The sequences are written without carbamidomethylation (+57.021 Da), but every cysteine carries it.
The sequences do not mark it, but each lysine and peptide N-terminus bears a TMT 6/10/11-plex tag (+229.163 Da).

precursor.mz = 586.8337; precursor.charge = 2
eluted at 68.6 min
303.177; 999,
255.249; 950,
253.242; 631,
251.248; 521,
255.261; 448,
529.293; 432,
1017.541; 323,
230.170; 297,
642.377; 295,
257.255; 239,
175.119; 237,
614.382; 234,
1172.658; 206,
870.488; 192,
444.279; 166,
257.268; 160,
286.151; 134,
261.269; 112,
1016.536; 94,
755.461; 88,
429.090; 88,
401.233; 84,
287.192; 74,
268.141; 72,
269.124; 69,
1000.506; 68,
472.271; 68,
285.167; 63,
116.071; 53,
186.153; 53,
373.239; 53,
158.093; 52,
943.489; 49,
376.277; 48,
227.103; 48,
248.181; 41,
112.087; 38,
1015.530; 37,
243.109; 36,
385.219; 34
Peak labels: y1 +R (175.119), y2 +Q (303.177), b1 +G (287.192), b2 +N (401.233), b3 +A (472.271), b4 +G (529.293), b5 +L (642.377), b6 +L (755.461), b7 +D (870.488), y1-NH3 (158.093), y2-H2O (285.167), y2-NH3 (286.151), a2 (373.239), a3 (444.279), a5 (614.382), precursor (1172.658), internal NAG (243.109), imm. R-NH3 (112.087), intact tag (230.170)
Sequence: GNAGLLDQR
Probability correct: 99%
Modifications: only the fixed ones | Calculated monoisotopic mass: 1171.6512 Da | Precursor error: +1.4 ppm | Backbone bonds with an ion: 8 of 8 | Precursor neutral mass: 1171.653 Da | Stretches of unproven order: none

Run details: Species of origin: Cyprinodon variegatus. Sample details: run type: fraction series; material: liver; sex: male; TMT mix: 5 ethinyl estradiol 100 ng/L pools and 5 solvent control (DMSO) pools; time: 7 days exposure. The peptides result from digestion with trypsin. The instrument was LTQ Orbitrap Elite.